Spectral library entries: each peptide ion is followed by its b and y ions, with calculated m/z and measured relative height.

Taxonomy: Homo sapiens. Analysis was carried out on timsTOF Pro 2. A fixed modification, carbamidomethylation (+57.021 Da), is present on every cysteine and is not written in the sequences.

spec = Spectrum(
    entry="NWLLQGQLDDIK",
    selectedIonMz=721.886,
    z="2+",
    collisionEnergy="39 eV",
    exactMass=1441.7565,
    peaks=[(301.130, 51, "b2"), (375.224, 57, "y3"), (414.214, 100, "b3"), (490.251, 52, "y4"), (527.298, 45, "b4"), (603.335, 31, "y5"), (655.356, 39, "b5"), (731.393, 34, "y6"), (788.415, 56, "y7"), (916.473, 91, "y8"), (1029.557, 59, "y9"), (1142.642, 40, "y10"), (1328.721, 12, "y11")]
)

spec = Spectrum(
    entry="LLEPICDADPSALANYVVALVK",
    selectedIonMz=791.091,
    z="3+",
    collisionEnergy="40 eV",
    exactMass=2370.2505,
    peaks=[(430.302, 65, "y4"), (726.385, 100, "b6"), (841.412, 40, "b7"), (905.545, 47, "y8"), (976.583, 45, "y9"), (1027.476, 88, "b9")]
)

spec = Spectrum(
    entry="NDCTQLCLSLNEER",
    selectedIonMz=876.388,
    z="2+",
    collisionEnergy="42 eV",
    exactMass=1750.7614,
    peaks=[(304.162, 91, "y2"), (390.108, 30, "b3"), (433.204, 100, "y3"), (491.155, 29, "b4"), (547.247, 65, "y4"), (619.214, 92, "b5"), (660.331, 63, "y5"), (732.298, 55, "b6"), (747.363, 51, "y6"), (860.447, 71, "y7"), (1020.478, 90, "y8"), (1133.562, 49, "y9"), (1261.620, 8, "y10"), (1362.668, 42, "y11")]
)

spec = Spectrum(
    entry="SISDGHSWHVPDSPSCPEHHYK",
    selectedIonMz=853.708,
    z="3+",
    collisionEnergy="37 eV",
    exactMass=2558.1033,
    peaks=[(447.235, 84, "y3"), (504.220, 29, "b9²⁺"), (577.756, 74, "y9²⁺"), (584.294, 34, "y4"), (597.263, 43, "b6"), (621.272, 74, "y10²⁺"), (659.794, 78, "b12²⁺"), (678.786, 53, "y11²⁺"), (703.310, 51, "b13²⁺"), (727.312, 53, "y12²⁺"), (776.846, 81, "y13²⁺"), (795.353, 100, "b15²⁺"), (810.389, 96, "y6"), (845.376, 59, "y14²⁺"), (870.374, 22, "b8"), (1007.433, 53, "b9"), (1056.945, 41, "b19²⁺"), (1106.501, 35, "b10"), (1136.485, 49, "y19²⁺"), (1154.505, 50, "y9"), (1180.001, 58, "y20²⁺"), (1241.537, 51, "y10"), (1356.564, 51, "y11"), (1453.616, 52, "y12")]
)

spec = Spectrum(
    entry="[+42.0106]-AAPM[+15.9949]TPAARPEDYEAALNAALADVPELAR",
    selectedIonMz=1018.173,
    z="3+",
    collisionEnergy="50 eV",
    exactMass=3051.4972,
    peaks=[(429.180, 9, "b4"), (488.283, 69, "y4"), (585.336, 72, "y5"), (684.404, 73, "y6"), (769.355, 33, "b8"), (799.431, 69, "y7"), (815.364, 69, "b15²⁺"), (850.883, 52, "b16²⁺"), (870.468, 100, "y8"), (983.552, 19, "y9"), (999.965, 10, "b19²⁺"), (1054.589, 58, "y10"), (1064.531, 13, "y20²⁺"), (1125.626, 39, "y11"), (1151.551, 25, "b11"), (1239.669, 40, "y12"), (1434.714, 18, "y27²⁺")]
)